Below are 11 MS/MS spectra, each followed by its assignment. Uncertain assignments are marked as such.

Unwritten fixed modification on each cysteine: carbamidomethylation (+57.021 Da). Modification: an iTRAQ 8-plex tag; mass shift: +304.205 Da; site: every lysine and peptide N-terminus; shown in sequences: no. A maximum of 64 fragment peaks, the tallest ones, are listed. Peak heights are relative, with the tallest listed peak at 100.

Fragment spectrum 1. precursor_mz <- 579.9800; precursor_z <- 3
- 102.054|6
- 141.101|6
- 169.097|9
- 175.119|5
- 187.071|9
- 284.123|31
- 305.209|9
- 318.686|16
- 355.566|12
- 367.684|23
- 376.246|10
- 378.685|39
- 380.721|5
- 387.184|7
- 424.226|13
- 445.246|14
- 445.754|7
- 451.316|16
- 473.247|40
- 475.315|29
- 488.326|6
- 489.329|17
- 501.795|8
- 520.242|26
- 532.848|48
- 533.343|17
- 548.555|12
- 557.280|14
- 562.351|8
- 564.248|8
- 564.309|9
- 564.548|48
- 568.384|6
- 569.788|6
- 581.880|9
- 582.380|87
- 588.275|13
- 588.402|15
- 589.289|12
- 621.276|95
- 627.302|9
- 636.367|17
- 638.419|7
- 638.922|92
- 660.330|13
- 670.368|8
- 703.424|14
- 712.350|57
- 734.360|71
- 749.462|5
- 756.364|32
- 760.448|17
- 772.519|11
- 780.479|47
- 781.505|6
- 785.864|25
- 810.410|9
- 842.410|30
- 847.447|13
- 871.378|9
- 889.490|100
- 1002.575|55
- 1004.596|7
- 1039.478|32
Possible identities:
1) GILDGEIIGNM[Oxidation]QR selected as M+2 | 99%
Molecular formula: C66[13C]7H126N21[15N]O24S; Calculated mass: 1734.9241 Da; Share of listed intensity explained: 32%; Cleavages seen: 8 of 12; Protein match: L domain-like protein (PHATRDRAFT_49670, B7GBE3); Observed mass: 1736.918 Da (M+2 peak)
Fragment assignments:
  175.119 y1
  621.276 y5
  734.360 y6
  367.684 y6++
  847.447 y7
  424.226 y7++
  475.315 b2
  588.402 b3
  703.424 b4
  760.448 b5
  889.490 b6
  1002.575 b7
  557.280 y5-CH4SO
  102.054 immonium E

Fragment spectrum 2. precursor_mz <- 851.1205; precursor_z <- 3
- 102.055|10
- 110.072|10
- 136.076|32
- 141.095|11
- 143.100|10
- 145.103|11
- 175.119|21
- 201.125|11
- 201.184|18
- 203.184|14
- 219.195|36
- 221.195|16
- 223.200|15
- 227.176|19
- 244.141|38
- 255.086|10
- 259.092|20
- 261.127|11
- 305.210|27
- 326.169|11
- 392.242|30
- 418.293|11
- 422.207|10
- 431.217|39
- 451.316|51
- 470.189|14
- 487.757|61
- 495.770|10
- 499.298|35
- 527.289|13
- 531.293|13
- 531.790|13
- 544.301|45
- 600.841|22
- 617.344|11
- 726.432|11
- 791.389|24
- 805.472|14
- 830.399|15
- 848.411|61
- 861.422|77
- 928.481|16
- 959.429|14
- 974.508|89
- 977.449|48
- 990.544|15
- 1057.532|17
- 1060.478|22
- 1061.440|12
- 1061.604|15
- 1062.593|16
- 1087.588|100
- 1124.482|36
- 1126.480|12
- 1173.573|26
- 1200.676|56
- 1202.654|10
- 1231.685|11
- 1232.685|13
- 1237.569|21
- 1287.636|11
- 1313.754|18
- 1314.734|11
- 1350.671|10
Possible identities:
1) SPQEDLLLLLM[Oxidation]EGGTQLESR selected as M+2 | 90%
Molecular formula: C102[13C]7H185N28[15N]O38S; Calculated mass: 2548.3361 Da; Share of listed intensity explained: 34%; Cleavages seen: 8 of 19; Observed mass: 2550.340 Da (M+2 peak)
Fragment assignments:
  175.119 y1
  392.242 b1
  617.344 b3
  861.422 b5
  974.508 b6
  1087.588 b7
  1200.676 b8
  1313.754 b9
  244.141 y2-H2O
  830.399 y8-NH3
  959.429 y9-NH3
  470.189 internal PQED
  102.055 immonium E
  305.210 tag ion

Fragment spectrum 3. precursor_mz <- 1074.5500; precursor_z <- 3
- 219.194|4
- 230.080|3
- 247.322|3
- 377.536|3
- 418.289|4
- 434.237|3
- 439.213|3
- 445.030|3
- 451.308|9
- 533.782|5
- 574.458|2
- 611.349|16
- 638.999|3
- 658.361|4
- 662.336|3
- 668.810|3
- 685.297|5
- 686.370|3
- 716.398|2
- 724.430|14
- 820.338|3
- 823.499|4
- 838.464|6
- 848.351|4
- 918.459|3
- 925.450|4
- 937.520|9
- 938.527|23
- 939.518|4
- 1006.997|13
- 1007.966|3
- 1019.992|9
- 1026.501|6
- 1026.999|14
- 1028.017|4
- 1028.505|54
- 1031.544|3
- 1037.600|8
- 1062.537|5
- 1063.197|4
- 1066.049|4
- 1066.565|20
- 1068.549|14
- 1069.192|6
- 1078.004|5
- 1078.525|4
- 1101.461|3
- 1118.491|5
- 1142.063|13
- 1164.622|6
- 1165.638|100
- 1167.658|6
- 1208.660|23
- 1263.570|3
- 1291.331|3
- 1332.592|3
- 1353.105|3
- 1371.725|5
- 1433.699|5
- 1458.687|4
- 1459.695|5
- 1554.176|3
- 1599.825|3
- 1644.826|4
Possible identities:
1) LADSFVEVPGGSSANNYGNVDVICK selected as M+1 | 99%
Molecular formula: C126[13C]14H222N36[15N]2O46S; Calculated mass: 3219.6332 Da; Share of listed intensity explained: 60%; Cleavages seen: 13 of 24; Protein match: Acetyl-coa carboxylase (ACC1, B7G7S4); Observed mass: 3220.628 Da (M+1 peak)
Fragment assignments:
  611.349 y2
  724.430 y3
  823.499 y4
  938.527 y5
  1037.600 y6
  1208.660 y8
  1371.725 y9
  686.370 y9++
  1599.825 y11
  1028.505 y17++
  418.289 b1
  838.464 b5
  937.520 b6
  1066.565 b7
  1165.638 b8
  1019.992 y17-NH3++
  1068.549 precursor-NH3+++

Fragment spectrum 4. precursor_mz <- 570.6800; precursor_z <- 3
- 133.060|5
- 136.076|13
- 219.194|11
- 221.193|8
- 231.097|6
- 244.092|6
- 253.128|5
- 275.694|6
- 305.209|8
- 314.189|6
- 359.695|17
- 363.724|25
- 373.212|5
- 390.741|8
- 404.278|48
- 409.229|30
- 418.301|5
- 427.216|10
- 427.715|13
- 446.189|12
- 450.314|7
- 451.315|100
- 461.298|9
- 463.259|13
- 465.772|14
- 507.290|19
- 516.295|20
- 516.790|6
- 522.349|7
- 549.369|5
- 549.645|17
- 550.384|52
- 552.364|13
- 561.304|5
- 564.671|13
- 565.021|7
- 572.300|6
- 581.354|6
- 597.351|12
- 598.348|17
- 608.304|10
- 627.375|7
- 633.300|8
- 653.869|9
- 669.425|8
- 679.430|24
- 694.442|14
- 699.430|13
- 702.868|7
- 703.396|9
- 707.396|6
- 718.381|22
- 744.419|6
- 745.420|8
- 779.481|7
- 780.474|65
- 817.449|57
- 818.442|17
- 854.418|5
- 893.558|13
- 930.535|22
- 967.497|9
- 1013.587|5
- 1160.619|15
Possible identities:
1) VGPCVITQ[Deamidated]VK | 99%
Molecular formula: C62[13C]14H132N18[15N]2O21S; Calculated mass: 1709.0007 Da; Share of listed intensity explained: 50%; Cleavages seen: 8 of 9; Protein match: Large ribosomal subunit protein uL3c (rpl3, A0T0H8); Observed mass: 1709.018 Da
Fragment assignments:
  451.315 y1
  550.384 y2
  275.694 y2++
  679.430 y3
  780.474 y4
  390.741 y4++
  893.558 y5
  653.869 y9++
  404.278 b1
  461.298 b2
  718.381 b4
  817.449 b5
  930.535 b6
  1160.619 b8
  564.671 precursor-H2O+++
  231.097 internal TQ[Deamidated]
  305.209 tag ion

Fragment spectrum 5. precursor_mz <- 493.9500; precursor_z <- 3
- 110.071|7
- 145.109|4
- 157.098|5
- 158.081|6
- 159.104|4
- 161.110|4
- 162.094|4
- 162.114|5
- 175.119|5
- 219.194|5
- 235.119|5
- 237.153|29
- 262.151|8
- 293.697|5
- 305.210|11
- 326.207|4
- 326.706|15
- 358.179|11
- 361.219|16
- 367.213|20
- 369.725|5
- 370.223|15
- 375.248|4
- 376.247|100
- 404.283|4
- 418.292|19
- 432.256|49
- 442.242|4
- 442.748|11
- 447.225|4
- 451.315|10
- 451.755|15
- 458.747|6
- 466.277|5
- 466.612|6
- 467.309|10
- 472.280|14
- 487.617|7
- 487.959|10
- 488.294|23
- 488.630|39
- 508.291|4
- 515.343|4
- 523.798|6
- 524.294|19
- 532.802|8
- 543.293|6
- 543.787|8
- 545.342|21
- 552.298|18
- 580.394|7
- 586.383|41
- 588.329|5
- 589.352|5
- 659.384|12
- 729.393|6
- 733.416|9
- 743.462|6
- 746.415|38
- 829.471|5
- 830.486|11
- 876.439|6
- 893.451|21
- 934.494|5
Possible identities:
1) APLM[Oxidation]SNLAVSR selected as M+1 | 99%
Molecular formula: C56[13C]7H111N18[15N]O19S; Calculated mass: 1477.8230 Da; Share of listed intensity explained: 51%; Cleavages seen: 9 of 10; Protein match: N-acetyltransferase domain-containing protein (PTTT1_LOCUS32691, A0A8J9TR79); Observed mass: 1478.828 Da (M+1 peak)
Fragment assignments:
  175.119 y1
  262.151 y2
  361.219 y3
  432.256 y4
  545.342 y5
  659.384 y6
  746.415 y7
  893.451 y8
  447.225 y8++
  552.298 y10++
  376.247 b1
  586.383 b3
  733.416 b4
  934.494 b6
  729.393 y7-NH3
  543.293 y10-H2O++
  543.787 y10-NH3++
  472.280 precursor-CH4SO+++
  487.617 precursor-H2O+++
  358.179 internal PLM[Oxidation]
  305.210 tag ion

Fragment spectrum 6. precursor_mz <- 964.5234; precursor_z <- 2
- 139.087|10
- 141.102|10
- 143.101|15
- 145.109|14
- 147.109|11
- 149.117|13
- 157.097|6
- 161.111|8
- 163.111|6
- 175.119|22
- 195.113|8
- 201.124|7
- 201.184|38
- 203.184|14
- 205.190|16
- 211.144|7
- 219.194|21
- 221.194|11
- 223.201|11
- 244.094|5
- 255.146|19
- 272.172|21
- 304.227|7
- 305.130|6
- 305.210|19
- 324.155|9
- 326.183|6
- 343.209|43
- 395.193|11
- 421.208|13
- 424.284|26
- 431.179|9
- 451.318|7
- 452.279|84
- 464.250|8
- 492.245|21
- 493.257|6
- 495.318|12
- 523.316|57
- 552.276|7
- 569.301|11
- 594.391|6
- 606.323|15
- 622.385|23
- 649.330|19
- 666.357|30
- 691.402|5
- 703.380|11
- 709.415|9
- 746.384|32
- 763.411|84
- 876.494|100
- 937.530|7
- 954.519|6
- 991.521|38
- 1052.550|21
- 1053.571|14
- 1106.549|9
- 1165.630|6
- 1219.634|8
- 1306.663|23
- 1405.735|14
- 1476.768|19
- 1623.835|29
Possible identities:
1) FAVSLDDLPPPQ[Deamidated]APR | 98%
Molecular formula: C81[13C]7H138N21[15N]O26; Calculated mass: 1927.0358 Da; Share of listed intensity explained: 73%; Cleavages seen: 13 of 14; Protein match: Gfo/Idh/MocA-like oxidoreductase N-terminal domain-containing protein (PHATRDRAFT_49287, B7GA38); Observed mass: 1927.032 Da
Fragment assignments:
  175.119 y1
  272.172 y2
  343.209 y3
  569.301 y5
  666.357 y6
  763.411 y7
  876.494 y8
  991.521 y9
  1106.549 y10
  1219.634 y11
  1306.663 y12
  1405.735 y13
  1476.768 y14
  452.279 b1
  523.316 b2
  622.385 b3
  709.415 b4
  937.530 b6
  1052.550 b7
  1165.630 b8
  255.146 y2-NH3
  326.183 y3-NH3
  552.276 y5-NH3
  649.330 y6-NH3
  746.384 y7-NH3
  691.402 b4-H2O
  424.284 a1
  495.318 a2
  594.391 a3
  195.113 internal PP
  201.124 internal SL
  211.144 internal LP
  324.155 internal PPQ[Deamidated]
  395.193 internal PPQ[Deamidated]A
  421.208 internal PPPQ[Deamidated]
  431.179 internal SLDD
  492.245 internal PPPQ[Deamidated]A
  305.210 tag ion

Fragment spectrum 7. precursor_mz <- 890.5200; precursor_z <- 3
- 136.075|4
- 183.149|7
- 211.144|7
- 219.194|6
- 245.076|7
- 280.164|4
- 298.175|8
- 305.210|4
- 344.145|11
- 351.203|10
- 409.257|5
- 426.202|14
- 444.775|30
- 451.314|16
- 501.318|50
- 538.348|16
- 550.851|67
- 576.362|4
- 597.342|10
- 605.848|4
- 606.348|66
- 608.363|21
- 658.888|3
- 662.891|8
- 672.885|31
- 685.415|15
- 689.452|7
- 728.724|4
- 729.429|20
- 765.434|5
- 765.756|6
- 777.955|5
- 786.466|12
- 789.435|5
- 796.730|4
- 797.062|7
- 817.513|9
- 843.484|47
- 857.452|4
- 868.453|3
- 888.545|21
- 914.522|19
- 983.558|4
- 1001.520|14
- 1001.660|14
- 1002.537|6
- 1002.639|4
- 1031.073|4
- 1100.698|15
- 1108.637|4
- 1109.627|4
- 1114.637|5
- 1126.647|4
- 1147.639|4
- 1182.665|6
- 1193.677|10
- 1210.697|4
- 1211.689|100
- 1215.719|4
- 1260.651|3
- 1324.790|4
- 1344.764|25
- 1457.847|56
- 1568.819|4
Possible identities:
1) SALLQALVDELPISAGTFSK selected as M+1 | 99%
Molecular formula: C107[13C]14H202N28[15N]2O36; Calculated mass: 2667.5308 Da; Share of listed intensity explained: 57%; Cleavages seen: 15 of 19; Protein match: AAA+ ATPase domain-containing protein (PTTT1_LOCUS703, A0A8J9X293); Observed mass: 2668.538 Da (M+1 peak)
Fragment assignments:
  451.314 y1
  538.348 y2
  685.415 y3
  786.466 y4
  843.484 y5
  914.522 y6
  1114.637 y8
  1211.689 y9
  606.348 y9++
  662.891 y10++
  576.362 b3
  689.452 b4
  817.513 b5
  888.545 b6
  1100.698 b8
  1215.719 b9
  1344.764 b10
  1457.847 b11
  1193.677 y9-H2O
  597.342 y9-H2O++
  183.149 internal LP-CO
  211.144 internal LP
  245.076 internal DE
  280.164 internal PIS-H2O
  298.175 internal PIS
  344.145 internal VDE
  305.210 tag ion

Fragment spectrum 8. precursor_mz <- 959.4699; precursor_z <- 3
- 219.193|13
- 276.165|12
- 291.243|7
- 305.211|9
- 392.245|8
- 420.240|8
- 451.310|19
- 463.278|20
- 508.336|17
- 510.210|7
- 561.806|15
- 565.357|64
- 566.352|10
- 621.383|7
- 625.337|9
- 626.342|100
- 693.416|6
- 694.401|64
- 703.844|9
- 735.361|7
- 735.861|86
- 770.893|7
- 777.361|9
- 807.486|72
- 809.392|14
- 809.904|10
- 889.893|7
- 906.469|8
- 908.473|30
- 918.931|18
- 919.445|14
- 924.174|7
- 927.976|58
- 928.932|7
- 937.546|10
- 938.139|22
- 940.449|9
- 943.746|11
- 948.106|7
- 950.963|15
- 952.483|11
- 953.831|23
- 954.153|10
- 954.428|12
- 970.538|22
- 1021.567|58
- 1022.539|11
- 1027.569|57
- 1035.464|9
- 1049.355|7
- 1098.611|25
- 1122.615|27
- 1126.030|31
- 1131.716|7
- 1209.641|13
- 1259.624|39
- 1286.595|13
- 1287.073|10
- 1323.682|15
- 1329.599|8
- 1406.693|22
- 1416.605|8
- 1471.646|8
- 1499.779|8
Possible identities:
1) SAYPGQITSNM[Oxidation]FCAGYLEGGK selected as M+1 | 98%
Molecular formula: C112[13C]14H195N31[15N]2O39S2; Calculated mass: 2874.4142 Da; Share of listed intensity explained: 50%; Cleavages seen: 16 of 20; Protein match: Serine protease 1 (PRSS1, P00760); Observed mass: 2875.388 Da (M+1 peak)
Fragment assignments:
  451.310 y1
  508.336 y2
  565.357 y3
  694.401 y4
  807.486 y5
  970.538 y6
  1027.569 y7
  1098.611 y8
  392.245 b1
  463.278 b2
  626.342 b3
  908.473 b6
  1021.567 b7
  1122.615 b8
  1209.641 b9
  1323.682 b10
  918.931 y14-H2O++
  305.211 tag ion

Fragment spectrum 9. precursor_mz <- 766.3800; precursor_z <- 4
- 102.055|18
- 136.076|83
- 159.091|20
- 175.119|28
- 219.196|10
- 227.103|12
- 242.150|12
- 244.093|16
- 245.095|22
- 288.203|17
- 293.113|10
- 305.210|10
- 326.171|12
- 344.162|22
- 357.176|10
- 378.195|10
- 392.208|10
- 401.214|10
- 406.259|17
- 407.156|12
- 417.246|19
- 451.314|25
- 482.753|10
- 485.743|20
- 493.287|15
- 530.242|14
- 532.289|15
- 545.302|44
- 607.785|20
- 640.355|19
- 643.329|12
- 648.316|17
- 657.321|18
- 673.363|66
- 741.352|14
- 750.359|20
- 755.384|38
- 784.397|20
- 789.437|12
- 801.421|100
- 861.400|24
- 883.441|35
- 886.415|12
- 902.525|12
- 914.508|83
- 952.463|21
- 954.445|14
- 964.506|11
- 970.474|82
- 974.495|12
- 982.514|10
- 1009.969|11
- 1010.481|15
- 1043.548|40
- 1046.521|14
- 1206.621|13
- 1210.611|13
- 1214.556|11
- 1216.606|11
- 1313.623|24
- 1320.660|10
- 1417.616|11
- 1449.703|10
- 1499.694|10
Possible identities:
1) TSFDQSPM[Oxidation]VWIENYEIQQQELR selected as M+1 | 90%
2) TSFDQSP[Oxidation]MVWIENYEIQQQELR selected as M+1 | 5%
Same sequence; the site is what is uncertain.
Molecular formula: C128[13C]7H205N34[15N]O44S; Calculated mass: 3060.4806 Da; Share of listed intensity explained: 73%; Cleavages seen: 20 of 21; Protein match: Mg-protoporphyrin IX chelatase (chlI, A0A6B9XTZ5); Observed mass: 3061.491 Da (M+1 peak)
Fragment assignments, taking the likeliest candidate:
  175.119 y1
  288.203 y2
  417.246 y3
  545.302 y4
  673.363 y5
  801.421 y6
  401.214 y6++
  914.508 y7
  1043.548 y8
  1206.621 y9
  1320.660 y10
  1449.703 y11
  1046.521 y16++
  406.259 b1
  493.287 b2
  640.355 b3
  755.384 b4
  883.441 b5
  970.474 b6
  1214.556 b8
  1313.623 b9
  1499.694 b10
  784.397 y6-NH3
  392.208 y6-H2O++
  952.463 b6-H2O
  242.150 internal IQ
  244.093 internal DQ
  245.095 internal PM[Oxidation]
  293.113 internal YE
  344.162 internal PM[Oxidation]V
  357.176 internal IEN
  407.156 internal ENY
  530.242 internal PM[Oxidation]VW
  643.329 internal PM[Oxidation]VWI
  102.055 immonium E
  136.076 immonium Y
  159.091 immonium W
  305.210 tag ion

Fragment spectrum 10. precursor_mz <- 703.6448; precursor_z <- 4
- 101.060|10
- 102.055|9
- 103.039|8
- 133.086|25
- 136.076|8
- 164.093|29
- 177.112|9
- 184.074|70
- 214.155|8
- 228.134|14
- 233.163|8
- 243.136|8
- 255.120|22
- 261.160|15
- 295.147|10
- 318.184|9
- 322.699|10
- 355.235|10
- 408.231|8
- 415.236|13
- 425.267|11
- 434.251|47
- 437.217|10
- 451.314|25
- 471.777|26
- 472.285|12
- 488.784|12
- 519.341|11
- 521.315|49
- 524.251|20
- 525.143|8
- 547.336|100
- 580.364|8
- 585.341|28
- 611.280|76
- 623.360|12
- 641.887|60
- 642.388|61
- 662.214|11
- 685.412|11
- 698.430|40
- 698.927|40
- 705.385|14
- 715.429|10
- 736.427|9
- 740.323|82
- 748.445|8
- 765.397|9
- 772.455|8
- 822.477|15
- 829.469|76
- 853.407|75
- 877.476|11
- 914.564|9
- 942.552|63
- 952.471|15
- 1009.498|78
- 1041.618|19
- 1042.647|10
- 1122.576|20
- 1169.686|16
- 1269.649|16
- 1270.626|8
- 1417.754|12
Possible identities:
1) EIPAGGLVQLLFFIGVLESSVM[Dioxidation]R | 90%
Molecular formula: C122[13C]7H211N30[15N]O36S; Calculated mass: 2810.5559 Da; Share of listed intensity explained: 56%; Cleavages seen: 18 of 22; Observed mass: 2810.550 Da
Fragment assignments:
  437.217 y3
  524.251 y4
  611.280 y5
  740.323 y6
  853.407 y7
  952.471 y8
  1009.498 y9
  1122.576 y10
  1269.649 y11
  765.397 y13++
  434.251 b1
  547.336 b2
  715.429 b4
  772.455 b5
  829.469 b6
  942.552 b7
  1041.618 b8
  1169.686 b9
  877.476 y15-NH3++
  519.341 a2
  914.564 a7
  228.134 internal VQ
  233.163 internal LF-CO
  261.160 internal LF
  355.235 internal QLL
  521.315 internal LLFF
  102.055 immonium E

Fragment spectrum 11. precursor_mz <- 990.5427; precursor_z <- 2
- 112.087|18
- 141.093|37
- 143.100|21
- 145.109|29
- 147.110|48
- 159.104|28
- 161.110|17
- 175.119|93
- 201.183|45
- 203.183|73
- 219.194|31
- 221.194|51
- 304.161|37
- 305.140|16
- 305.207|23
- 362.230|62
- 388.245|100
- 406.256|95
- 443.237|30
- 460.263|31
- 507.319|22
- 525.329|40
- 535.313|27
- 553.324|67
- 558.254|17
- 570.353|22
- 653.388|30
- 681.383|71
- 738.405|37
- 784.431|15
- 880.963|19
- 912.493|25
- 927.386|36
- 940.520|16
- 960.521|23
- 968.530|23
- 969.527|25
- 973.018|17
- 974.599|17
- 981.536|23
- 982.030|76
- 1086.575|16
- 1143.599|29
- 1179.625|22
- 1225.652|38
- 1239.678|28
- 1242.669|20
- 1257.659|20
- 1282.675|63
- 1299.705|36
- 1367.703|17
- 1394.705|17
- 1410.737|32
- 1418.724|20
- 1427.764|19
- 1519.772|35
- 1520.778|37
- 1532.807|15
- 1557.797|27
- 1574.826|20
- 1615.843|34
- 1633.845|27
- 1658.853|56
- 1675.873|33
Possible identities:
1) TFQGP[Oxidation]ATGVIVERER | 70%
Observed mass: 1979.071 Da
Fragment assignments:
  175.119 y1
  304.161 y2
  460.263 y3
  1242.669 y11
  1299.705 y12
  1427.764 y13
  1574.826 y14
  406.256 b1
  553.324 b2
  681.383 b3
  738.405 b4
  1179.625 b9
  443.237 y3-NH3
  784.431 y6-NH3
  940.520 y8-NH3
  1225.652 y11-NH3
  1282.675 y12-NH3
  1410.737 y13-NH3
  1557.797 y14-NH3
  535.313 b2-H2O
  525.329 a2
  653.388 a3
  981.536 precursor-H2O++
  982.030 precursor-NH3++
  112.087 immonium R-NH3

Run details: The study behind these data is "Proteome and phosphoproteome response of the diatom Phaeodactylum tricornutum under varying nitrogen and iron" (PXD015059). Sample source (organism): Phaeodactylum tricornutum. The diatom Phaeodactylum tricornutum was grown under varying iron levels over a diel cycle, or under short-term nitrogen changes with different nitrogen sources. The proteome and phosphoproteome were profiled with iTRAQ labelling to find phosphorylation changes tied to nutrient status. The proteins underwent trypsin digestion. MS instrument: LTQ Orbitrap Velos.